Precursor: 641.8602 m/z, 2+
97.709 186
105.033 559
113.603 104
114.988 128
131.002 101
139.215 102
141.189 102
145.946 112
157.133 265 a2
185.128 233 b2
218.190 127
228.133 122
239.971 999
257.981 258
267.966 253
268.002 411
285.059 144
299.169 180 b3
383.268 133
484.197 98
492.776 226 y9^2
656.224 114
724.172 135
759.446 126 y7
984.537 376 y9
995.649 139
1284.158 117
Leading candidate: ALNPQTGQPTKK (prob. 65%)
Observed mass: 1281.706 Da

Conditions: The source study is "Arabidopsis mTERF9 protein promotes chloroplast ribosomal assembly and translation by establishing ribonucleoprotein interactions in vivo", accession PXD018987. Derived from Arabidopsis thaliana. Digestion: trypsin. The peptides were measured on Q Exactive.